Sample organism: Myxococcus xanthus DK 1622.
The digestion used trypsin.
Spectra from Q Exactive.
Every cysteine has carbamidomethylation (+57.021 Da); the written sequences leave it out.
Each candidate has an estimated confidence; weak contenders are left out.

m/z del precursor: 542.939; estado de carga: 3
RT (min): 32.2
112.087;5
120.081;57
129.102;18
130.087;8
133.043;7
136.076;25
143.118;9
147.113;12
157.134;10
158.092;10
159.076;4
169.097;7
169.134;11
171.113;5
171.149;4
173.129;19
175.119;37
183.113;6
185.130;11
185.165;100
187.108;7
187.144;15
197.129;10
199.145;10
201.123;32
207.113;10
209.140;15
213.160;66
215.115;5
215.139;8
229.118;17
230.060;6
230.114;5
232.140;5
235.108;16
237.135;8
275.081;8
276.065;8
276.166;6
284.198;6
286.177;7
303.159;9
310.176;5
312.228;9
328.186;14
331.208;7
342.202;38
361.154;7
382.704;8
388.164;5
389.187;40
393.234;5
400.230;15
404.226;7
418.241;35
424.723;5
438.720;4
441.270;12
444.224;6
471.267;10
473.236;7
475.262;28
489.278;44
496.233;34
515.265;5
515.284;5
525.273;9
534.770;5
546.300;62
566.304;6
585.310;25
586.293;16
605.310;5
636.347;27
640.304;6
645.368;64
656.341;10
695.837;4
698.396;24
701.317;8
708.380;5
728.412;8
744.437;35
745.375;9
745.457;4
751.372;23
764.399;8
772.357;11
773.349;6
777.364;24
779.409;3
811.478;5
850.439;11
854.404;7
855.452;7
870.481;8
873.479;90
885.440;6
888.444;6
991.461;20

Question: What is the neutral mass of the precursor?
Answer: 1625.795 Da, the result of (m/z minus 1.00728) times 3.

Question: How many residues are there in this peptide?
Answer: Peptide length = 15 residues.

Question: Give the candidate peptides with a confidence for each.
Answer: HVRPDGDVDFASVGR [0.99]

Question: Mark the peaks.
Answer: [(112.09, "immonium R-NH3"), (120.08, "immonium F"), (158.09, "y1-NH3"), (175.12, "y1"), (209.14, "a2"), (215.12, "y2-NH3"), (232.14, "y2"), (237.14, "b2"), (303.16, "b5(2+)"), (331.21, "y3"), (389.19, "b7(2+)"), (393.23, "b3"), (400.23, "y4-H2O"), (418.24, "y4"), (438.72, "b8(2+)"), (471.27, "y5-H2O"), (489.28, "y5"), (496.23, "b9(2+)"), (605.31, "b5"), (636.35, "y6"), (695.84, "y13(2+)"), (745.38, "y14(2+)"), (751.37, "y7"), (777.36, "b7"), (850.44, "y8"), (991.46, "b9")]
Probable second peptide in the scan: SLLADAPQDR (2+, m/z 543.28): b2 201.12, y5 586.29, y6 701.32, y7 772.36, y8 885.44